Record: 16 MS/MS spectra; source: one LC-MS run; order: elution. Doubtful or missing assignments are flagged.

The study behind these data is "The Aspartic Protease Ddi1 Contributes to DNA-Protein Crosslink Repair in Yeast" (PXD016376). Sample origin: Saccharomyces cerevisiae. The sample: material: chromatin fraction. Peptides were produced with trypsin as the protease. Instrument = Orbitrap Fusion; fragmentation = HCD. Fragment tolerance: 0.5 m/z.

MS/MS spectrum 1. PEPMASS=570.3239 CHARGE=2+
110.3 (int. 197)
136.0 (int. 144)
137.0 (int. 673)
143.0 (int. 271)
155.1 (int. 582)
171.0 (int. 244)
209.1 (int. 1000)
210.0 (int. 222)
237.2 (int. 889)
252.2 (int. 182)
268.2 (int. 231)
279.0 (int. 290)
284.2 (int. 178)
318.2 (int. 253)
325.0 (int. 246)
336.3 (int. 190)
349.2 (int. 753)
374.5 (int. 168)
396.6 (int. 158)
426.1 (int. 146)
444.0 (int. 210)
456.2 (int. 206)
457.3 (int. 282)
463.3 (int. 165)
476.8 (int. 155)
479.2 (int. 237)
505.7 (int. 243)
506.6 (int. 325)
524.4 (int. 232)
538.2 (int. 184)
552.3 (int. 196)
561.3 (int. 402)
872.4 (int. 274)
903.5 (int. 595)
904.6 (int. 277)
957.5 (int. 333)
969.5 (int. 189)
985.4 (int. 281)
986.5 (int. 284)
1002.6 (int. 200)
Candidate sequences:
* HVVNVQNPPK(+8.01) (high)
Elemental formula: C44[13C]6H82N14[15N]2O14
Species: Saccharomyces cerevisiae
Neutral mass: 1138.633 Da
Order not shown by the fragments: N4-Q6
Peak identities: {"y1": 155.1, "y2": 252.2, "y3": 349.2, "y4": 463.3, "y8": 903.5, "y9": 1002.6, "b2": 237.2, "b3": 336.3, "b9": 985.4, "y1-H2O": 137.0, "b3-H2O": 318.2, "a2": 209.1, "p-H2O++": 561.3, "y8 isotope": 904.6}

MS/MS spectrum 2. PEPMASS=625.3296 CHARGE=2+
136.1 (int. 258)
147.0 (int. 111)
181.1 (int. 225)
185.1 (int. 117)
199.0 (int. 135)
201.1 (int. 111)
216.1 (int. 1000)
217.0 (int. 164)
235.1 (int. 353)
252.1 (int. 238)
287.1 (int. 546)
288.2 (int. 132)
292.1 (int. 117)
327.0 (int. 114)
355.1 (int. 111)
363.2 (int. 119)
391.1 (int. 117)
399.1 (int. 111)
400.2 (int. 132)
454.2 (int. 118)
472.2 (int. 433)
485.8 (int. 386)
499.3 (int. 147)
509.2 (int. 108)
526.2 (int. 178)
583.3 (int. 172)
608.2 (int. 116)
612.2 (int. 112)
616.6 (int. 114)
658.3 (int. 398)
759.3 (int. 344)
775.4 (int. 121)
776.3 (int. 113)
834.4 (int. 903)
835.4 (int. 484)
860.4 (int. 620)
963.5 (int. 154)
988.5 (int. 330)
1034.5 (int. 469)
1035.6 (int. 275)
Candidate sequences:
* SQAEPSGIVEPK(+8.01) (medium)
Neutral mass: 1248.645 Da
Peak identities: {"y2": 252.1, "y8": 834.4, "y9": 963.5, "y10": 1034.5, "b2": 216.1, "b3": 287.1, "y2-NH3": 235.1, "y3-H2O": 363.2, "b2-NH3": 199.0, "b4-NH3": 399.1, "b6-NH3": 583.3, "p-H2O++": 616.6, "y8 isotope": 835.4, "y10 isotope": 1035.6}

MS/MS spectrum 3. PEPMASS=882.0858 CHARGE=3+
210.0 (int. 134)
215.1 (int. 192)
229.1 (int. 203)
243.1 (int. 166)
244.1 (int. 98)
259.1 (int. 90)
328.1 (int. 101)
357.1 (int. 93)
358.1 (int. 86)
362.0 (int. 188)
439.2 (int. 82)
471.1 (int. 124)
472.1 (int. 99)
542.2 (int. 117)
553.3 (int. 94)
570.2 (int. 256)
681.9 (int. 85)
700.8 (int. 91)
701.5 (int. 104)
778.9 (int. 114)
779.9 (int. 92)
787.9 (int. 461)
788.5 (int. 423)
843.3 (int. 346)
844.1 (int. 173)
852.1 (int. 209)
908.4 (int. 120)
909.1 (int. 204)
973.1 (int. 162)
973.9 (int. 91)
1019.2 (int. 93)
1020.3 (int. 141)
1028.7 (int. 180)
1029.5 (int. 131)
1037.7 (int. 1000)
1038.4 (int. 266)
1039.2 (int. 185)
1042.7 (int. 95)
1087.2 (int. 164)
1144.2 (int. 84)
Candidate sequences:
* LENNVEEIQPEQAETNKQEGTDK as its M+1 isotope (fairly high)
Elemental formula: C108H175N31O46
Species: Saccharomyces cerevisiae
Neutral mass: 2643.236 Da (M+1 peak)
Order not shown by the fragments: L1-E2, P10-E14, T15-K23
Peak identities: {"y9": 1020.3, "y14++": 787.9, "y15++": 852.1, "y16++": 908.4, "y17++": 973.1, "y18++": 1037.7, "y19++": 1087.2, "y20++": 1144.2, "b2": 243.1, "b3": 357.1, "b4": 471.1, "b5": 570.2, "y14-H2O++": 778.9, "b18-H2O++": 1039.2, "a2": 215.1, "a5": 542.2}

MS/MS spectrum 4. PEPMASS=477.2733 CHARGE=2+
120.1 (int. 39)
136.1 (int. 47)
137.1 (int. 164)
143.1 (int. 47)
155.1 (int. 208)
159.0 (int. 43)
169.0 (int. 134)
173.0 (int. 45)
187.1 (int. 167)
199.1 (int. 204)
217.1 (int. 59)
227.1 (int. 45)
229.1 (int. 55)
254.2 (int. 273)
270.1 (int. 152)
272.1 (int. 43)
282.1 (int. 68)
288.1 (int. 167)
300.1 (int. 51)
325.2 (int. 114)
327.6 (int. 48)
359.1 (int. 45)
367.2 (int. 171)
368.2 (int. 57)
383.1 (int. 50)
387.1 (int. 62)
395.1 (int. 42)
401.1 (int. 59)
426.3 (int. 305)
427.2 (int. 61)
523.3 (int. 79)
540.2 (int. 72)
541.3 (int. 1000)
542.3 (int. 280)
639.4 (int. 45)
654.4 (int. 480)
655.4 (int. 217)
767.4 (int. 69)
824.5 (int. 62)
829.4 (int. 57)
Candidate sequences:
* EGLIDTAVK(+8.01) (high)
Elemental formula: C35[13C]6H72N8[15N]2O15
Neutral mass: 952.532 Da
Order not shown by the fragments: none
Peak identities: {"y1": 155.1, "y2": 254.2, "y3": 325.2, "y4": 426.3, "y5": 541.3, "y6": 654.4, "y7": 767.4, "y8": 824.5, "b2": 187.1, "b3": 300.1, "y1-H2O": 137.1, "y5-H2O": 523.3, "b2-H2O": 169.0, "b3-H2O": 282.1, "b4-H2O": 395.1, "a2": 159.0, "a3": 272.1, "y4 isotope": 427.2, "y5 isotope": 542.3, "y6 isotope": 655.4}

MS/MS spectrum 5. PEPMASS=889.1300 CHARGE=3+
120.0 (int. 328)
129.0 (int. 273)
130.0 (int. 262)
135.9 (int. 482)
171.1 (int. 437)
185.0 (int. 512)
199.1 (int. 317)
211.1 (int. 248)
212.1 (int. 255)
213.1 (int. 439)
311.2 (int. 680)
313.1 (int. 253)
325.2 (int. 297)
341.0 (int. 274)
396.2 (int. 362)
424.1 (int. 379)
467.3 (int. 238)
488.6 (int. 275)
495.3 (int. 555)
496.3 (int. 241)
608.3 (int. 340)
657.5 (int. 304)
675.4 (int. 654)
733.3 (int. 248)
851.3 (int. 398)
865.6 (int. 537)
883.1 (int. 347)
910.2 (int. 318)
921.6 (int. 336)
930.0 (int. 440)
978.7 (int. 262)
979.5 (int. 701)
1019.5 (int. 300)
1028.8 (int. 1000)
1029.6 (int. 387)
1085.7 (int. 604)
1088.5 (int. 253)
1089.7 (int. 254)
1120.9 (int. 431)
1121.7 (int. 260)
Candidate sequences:
* LPNVAIVVQGETEAGPHAFGVETAEK as its M+2 isotope (medium)
* LPNVAIVVQ(+0.98)GETEAGPHAFGVETAEK as its M+1 isotope (very low)
Deamidation and a 13C precursor both add about 1 Da.
Species: Saccharomyces cerevisiae
Neutral mass: 2664.368 Da (M+2 peak)
Peak identities under the best match: {"y7": 733.3, "y10": 1088.5, "y13++": 657.5, "y17++": 865.6, "y19++": 978.7, "y20++": 1028.8, "y22++": 1120.9, "b2": 211.1, "b3": 325.2, "b4": 424.1, "b5": 495.3, "b6": 608.3, "y1-H2O": 129.0, "y20-H2O++": 1019.5, "a5 or y9-H2O++": 467.3, "imm F": 120.0, "b5 isotope": 496.3}

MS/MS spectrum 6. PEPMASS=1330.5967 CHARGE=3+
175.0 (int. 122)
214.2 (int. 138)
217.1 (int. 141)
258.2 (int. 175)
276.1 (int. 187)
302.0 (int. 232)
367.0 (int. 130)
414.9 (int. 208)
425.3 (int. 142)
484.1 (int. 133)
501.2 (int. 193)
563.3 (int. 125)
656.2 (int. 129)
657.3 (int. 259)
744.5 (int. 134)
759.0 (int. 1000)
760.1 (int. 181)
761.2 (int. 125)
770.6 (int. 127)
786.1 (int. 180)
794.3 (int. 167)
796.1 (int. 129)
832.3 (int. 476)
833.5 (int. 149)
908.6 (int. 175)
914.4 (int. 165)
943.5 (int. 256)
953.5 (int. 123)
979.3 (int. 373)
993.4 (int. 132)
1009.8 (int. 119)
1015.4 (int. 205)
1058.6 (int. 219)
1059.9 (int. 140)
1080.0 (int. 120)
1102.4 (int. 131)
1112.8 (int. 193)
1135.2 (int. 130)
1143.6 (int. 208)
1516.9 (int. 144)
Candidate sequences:
* KEENPYAFYGQETEQADDVSVAPSETSTQESFFTR as its M+2 isotope (fairly high)
Elemental formula: C173H251N43O66
Species: Saccharomyces cerevisiae
Neutral mass: 3988.768 Da (M+2 peak)
Order not shown by the fragments: K1-E2, E3-N4, P5-A7, Y9-A16, V19-V21, P23-T26, Q29-E30, S31-F33
Peak identities: {"y1": 175.0, "y2": 276.1, "y5": 657.3, "y7": 914.4, "y8": 1015.4, "y9": 1102.4, "y13++": 759.0, "y14++": 794.3, "b2": 258.2, "b4": 501.2, "b7": 832.3, "b8": 979.3, "b16++": 943.5, "b18++": 1058.6, "b4-NH3": 484.1, "b7 isotope": 833.5}

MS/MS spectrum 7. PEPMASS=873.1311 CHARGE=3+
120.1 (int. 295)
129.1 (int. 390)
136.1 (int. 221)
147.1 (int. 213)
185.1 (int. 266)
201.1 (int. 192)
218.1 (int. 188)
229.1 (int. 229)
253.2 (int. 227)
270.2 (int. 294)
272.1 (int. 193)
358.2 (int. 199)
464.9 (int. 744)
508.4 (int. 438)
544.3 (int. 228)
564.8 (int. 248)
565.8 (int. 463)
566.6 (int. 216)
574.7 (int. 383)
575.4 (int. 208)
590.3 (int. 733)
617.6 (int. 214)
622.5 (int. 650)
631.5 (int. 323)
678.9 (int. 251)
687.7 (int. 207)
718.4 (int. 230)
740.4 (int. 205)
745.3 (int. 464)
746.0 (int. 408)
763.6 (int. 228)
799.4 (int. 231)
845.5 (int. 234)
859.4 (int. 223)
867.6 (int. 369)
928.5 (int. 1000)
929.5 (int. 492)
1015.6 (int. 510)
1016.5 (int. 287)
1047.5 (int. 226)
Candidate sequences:
* LRPC(+57.02)NFASDSLLDLSPIKPQFAK (high)
Elemental formula: C118H189N31O34S
Species: Saccharomyces cerevisiae
Neutral mass: 2616.371 Da
Order not shown by the fragments: L1-R2, P3-A7, S8-S10, P16-I17, P19-F21
Peak identities: {"y1": 147.1, "y2": 218.1, "y5": 590.3, "y6": 718.4, "y8": 928.5, "y8++": 464.9, "y9": 1015.6, "y9++": 508.4, "y10++": 564.8, "y11++": 622.5, "b2": 270.2, "b2++": 136.1, "b7": 859.4, "b10++": 574.7, "b11++": 631.5, "b12++": 687.7, "b13++": 745.3, "b15++": 845.5, "y1-H2O": 129.1, "y2-NH3": 201.1, "b2-NH3": 253.2, "y12++ or b12-H2O++": 678.9, "imm F": 120.1, "y8 isotope": 929.5, "y9 isotope": 1016.5}

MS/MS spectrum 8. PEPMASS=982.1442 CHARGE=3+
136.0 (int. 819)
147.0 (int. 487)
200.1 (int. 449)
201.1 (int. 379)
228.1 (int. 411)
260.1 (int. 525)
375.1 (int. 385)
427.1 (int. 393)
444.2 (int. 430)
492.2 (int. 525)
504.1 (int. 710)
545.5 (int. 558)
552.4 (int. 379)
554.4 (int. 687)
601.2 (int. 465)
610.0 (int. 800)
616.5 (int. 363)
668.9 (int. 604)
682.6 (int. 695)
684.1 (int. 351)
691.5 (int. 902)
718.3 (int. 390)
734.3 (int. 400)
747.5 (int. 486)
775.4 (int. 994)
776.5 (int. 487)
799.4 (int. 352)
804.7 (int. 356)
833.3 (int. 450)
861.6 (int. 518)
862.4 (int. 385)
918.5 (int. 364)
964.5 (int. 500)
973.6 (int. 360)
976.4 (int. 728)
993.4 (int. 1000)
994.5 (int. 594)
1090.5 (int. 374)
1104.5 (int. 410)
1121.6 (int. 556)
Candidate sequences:
* GYRN(+0.98)GLLSNNQYINLTQC(+57.02)DTLEDLK as its M+1 isotope (fairly high)
Elemental formula: C125H199N35O45S
Species: Saccharomyces cerevisiae
Neutral mass: 2943.411 Da (M+1 peak)
Order not shown by the fragments: G1-N4, G5-L7, S8-N10, I13-N14, T20-L21
Peak identities: {"y1": 147.0, "y2": 260.1, "y3": 375.1, "y4": 504.1, "y6": 718.3, "y7": 833.3, "y8": 993.4, "y9": 1121.6, "b4": 492.2, "b7": 775.4, "b10": 1090.5, "b11++": 610.0, "b12++": 691.5, "b14++": 804.7, "b15++": 861.6, "imm Y": 136.0, "b7 isotope": 776.5, "y8 isotope": 994.5}

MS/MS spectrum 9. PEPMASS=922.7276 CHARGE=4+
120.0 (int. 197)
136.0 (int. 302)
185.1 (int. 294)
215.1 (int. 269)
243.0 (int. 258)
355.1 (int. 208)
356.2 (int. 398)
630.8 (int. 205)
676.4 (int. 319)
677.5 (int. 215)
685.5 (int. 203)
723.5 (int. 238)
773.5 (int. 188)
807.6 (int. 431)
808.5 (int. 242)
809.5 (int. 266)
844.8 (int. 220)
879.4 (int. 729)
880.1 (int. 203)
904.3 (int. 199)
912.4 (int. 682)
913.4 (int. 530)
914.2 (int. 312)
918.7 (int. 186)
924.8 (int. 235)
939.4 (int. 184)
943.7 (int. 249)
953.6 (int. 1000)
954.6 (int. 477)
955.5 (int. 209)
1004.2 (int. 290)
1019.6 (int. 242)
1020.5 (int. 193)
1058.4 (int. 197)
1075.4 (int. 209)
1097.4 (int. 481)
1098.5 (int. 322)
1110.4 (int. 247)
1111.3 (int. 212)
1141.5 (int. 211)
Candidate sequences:
* IAMFC(+57.02)HVGPEQVVNVHDVNSTYHVPLLLLEQK as its M+1 isotope (very low)
Neutral mass: 3686.881 Da (M+1 peak)
Peak identities: {"y8": 953.6, "y19++": 1110.4, "y24+++": 924.8, "y25+++": 943.7, "b2": 185.1, "b12++": 685.5, "b23+++": 879.4, "b24+++": 912.4, "imm F": 120.0, "imm Y": 136.0, "y8 isotope": 954.6}

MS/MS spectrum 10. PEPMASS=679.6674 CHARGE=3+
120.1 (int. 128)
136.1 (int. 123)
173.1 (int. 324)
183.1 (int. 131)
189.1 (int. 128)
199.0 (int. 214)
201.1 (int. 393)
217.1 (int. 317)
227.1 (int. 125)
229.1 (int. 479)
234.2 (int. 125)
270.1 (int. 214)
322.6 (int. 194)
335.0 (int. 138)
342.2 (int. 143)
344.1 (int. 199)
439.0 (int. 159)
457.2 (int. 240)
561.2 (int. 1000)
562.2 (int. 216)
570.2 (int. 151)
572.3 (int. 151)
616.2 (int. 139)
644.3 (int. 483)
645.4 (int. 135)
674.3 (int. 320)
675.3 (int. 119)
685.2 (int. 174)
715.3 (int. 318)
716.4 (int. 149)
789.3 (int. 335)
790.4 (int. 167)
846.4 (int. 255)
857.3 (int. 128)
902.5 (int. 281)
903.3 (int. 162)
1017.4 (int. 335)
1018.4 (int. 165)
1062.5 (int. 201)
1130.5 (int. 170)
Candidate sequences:
* DTASQISATVSEMAPDVVSK as its M+1 isotope (fairly high)
Elemental formula: C84H142N22O34S
Species: Saccharomyces cerevisiae
Neutral mass: 2035.980 Da (M+1 peak)
Order not shown by the fragments: D1-T2, A3-I6, S7-V10, S11-E12, P15-V18, S19-K20
Peak identities: {"y2": 234.2, "y6": 644.3, "y6++": 322.6, "y7": 715.3, "y8": 846.4, "y10": 1062.5, "b2": 217.1, "b6": 616.2, "y11-H2O++": 572.3, "b2-H2O": 199.0, "b3-H2O": 270.1, "b7-H2O": 685.2, "b9-H2O": 857.3, "a2": 189.1, "y6 isotope": 645.4, "y7 isotope": 716.4}

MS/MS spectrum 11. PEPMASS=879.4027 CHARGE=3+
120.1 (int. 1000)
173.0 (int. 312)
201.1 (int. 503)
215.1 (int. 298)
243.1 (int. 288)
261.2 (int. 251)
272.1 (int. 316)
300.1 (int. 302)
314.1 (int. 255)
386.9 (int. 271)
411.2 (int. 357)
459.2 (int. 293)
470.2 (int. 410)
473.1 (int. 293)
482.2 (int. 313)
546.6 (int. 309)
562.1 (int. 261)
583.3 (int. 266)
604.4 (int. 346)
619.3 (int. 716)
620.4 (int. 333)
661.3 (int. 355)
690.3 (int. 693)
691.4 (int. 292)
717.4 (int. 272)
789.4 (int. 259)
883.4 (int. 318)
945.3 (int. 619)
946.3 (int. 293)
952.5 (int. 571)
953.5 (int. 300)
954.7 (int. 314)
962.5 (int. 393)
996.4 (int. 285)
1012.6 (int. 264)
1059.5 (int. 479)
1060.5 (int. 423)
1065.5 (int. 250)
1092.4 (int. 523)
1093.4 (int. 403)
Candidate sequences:
* RTDEGGEAEFIFGTYNMIDAAAEK as its M+1 isotope (fairly high)
Elemental formula: C114H171N29O41S
Species: Saccharomyces cerevisiae
Neutral mass: 2635.186 Da (M+1 peak)
Order not shown by the fragments: R1-E9, I11-Y15, N16-M17, D19-K24
Peak identities: {"y6": 604.4, "y7": 717.4, "y9": 962.5, "b9": 945.3, "b9++": 473.1, "b10": 1092.4, "b10++": 546.6, "imm F": 120.1, "b9 isotope": 946.3, "b10 isotope": 1093.4}

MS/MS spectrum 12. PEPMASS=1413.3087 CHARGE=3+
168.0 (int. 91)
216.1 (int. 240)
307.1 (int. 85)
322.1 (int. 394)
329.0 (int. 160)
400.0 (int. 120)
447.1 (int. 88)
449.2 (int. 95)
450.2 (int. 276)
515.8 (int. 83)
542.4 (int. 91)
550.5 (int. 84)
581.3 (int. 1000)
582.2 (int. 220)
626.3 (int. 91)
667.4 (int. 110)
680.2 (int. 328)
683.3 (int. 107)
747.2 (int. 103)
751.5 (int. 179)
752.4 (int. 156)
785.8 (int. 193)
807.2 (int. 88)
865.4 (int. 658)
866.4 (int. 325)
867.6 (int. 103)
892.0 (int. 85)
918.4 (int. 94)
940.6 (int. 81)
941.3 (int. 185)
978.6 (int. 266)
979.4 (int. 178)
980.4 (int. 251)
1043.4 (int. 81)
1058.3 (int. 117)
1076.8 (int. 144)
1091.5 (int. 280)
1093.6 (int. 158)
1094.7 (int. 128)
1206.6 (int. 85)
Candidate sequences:
* SQISTNYDAIENAATNDSTSNSASNSGSDQNLINAVMQFR as its M+2 isotope (fairly high)
Elemental formula: C171H271N53O71S
Species: Saccharomyces cerevisiae
Neutral mass: 4236.904 Da (M+2 peak)
Order not shown by the fragments: S1-Q2, S4-A9, E11-S20, N21-D29, Q30-N31, F39-R40
Peak identities: {"y2": 322.1, "y3": 450.2, "y4": 581.3, "y5": 680.2, "y6": 751.5, "y7": 865.4, "y8": 978.6, "y9": 1091.5, "y11++": 667.4, "y20++": 1076.8, "b2": 216.1, "b3": 329.0, "b9": 980.4, "b10": 1093.6, "y4 isotope": 582.2, "y7 isotope": 866.4, "b10 isotope": 1094.7}

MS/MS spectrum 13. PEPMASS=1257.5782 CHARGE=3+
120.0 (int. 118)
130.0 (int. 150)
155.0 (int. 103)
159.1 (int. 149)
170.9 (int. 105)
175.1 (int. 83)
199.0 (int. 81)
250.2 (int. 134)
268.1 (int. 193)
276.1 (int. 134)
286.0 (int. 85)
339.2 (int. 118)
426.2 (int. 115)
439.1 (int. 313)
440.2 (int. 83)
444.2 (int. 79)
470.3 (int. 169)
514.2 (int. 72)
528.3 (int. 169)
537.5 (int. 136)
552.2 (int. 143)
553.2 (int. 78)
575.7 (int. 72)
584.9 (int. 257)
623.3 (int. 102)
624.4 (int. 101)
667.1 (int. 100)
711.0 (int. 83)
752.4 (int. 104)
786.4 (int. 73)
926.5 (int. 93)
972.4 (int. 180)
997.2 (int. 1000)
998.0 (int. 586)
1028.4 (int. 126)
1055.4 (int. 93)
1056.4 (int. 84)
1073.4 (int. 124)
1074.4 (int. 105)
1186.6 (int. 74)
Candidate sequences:
* RVEENGTWTLFSPTSAPGLSDC(+57.02)YGDEFEALYTR as its M+2 isotope (fairly high)
Elemental formula: C166H242N42O57S
Species: Saccharomyces cerevisiae
Neutral mass: 3769.713 Da (M+2 peak)
Order not shown by the fragments: R1-E4, N5-T7, F11-S12, P13-A16, P17-D25, E26-F27
Peak identities: {"y1": 175.1, "y2": 276.1, "y3": 439.1, "y4": 552.2, "y5": 623.3, "y6": 752.4, "y8": 1028.4, "y17++": 997.2, "b4": 514.2, "b7": 786.4, "b8": 972.4, "b9": 1073.4, "b9++": 537.5, "b10": 1186.6, "b12++": 711.0, "b9-H2O": 1055.4, "b11++ or b6-H2O": 667.1, "imm F": 120.0, "imm W": 159.1, "y3 isotope": 440.2, "b9 isotope": 1074.4}

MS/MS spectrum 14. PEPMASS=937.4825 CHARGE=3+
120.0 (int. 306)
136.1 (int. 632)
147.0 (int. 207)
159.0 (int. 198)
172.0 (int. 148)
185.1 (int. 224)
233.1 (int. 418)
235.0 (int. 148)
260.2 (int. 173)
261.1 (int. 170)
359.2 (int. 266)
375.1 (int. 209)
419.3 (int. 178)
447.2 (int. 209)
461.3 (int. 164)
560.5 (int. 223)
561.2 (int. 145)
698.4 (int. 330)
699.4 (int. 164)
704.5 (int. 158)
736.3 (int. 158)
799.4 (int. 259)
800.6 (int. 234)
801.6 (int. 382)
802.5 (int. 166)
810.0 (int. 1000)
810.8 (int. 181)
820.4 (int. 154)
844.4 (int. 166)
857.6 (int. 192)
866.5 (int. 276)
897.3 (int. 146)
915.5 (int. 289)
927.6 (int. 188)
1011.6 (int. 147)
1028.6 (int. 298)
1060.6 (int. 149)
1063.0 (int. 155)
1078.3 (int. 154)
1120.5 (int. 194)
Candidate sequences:
* YNGPSIVLAYLPYNSENDTPLEVLK as its M+1 isotope (fairly high)
Elemental formula: C129H197N29O41
Species: Saccharomyces cerevisiae
Neutral mass: 2809.426 Da (M+1 peak)
Order not shown by the fragments: Y1-L8, P12-E16, N17-D18, P20-E22
Peak identities: {"y1": 147.0, "y2": 260.2, "y3": 359.2, "y6": 698.4, "y7": 799.4, "y9": 1028.6, "y14++": 810.0, "y15++": 866.5, "b8": 844.4, "b9": 915.5, "y15-H2O++": 857.6, "b10-H2O": 1060.6, "imm Y": 136.1, "y6 isotope": 699.4}

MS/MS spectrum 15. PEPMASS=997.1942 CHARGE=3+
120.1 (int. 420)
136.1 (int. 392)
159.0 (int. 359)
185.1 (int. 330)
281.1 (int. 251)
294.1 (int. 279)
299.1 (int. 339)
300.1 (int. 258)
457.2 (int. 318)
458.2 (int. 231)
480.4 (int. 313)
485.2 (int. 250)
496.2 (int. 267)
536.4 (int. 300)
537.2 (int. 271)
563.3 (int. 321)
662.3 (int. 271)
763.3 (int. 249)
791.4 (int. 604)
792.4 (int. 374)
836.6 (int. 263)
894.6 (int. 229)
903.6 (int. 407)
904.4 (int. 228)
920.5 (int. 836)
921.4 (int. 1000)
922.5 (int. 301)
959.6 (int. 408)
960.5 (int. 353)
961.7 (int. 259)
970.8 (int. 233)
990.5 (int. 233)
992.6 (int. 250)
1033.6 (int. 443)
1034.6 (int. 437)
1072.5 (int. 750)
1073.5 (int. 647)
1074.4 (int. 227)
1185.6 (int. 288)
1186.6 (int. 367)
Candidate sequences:
* PAHEQVEPALIPSNWTSVIPLLTSDFK (fairly high)
Elemental formula: C138H213N33O41
Species: Saccharomyces cerevisiae
Neutral mass: 2988.561 Da
Order not shown by the fragments: P1-Q5, P8-A9, P12-V18, P20-T23, S24-D25, F26-K27
Peak identities: {"y2": 294.1, "y4": 496.2, "y8": 920.5, "y9": 1033.6, "y17++": 959.6, "b5": 563.3, "b6": 662.3, "b7": 791.4, "b9++": 480.4, "b10": 1072.5, "b10++": 537.2, "b11": 1185.6, "a7": 763.3, "imm F": 120.1, "imm W": 159.0, "b7 isotope": 792.4, "b10 isotope": 1073.5}

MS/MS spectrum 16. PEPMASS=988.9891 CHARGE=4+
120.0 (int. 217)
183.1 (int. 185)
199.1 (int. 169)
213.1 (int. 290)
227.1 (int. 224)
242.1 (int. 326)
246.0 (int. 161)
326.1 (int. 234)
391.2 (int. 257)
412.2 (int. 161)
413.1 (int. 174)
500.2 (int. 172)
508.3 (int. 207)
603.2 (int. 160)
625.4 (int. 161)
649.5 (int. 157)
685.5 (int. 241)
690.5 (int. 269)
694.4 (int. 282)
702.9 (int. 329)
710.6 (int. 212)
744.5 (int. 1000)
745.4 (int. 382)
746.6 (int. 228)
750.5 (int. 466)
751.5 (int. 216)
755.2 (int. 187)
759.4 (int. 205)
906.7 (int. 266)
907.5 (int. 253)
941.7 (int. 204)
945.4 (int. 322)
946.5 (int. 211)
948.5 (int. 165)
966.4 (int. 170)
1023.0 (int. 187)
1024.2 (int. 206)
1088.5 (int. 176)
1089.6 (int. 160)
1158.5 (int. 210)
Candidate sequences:
* TPTTVSEQNTEESIIADLPLPDLPPESPTEFPDPFK as its M+1 isotope (low)
Neutral mass: 3951.927 Da (M+1 peak)
Peak identities: {"y3": 391.2, "y5": 603.2, "y6": 750.5, "y13++": 744.5, "b2": 199.1, "b5": 500.2, "b13++": 702.9, "imm F": 120.0, "y6 isotope": 751.5}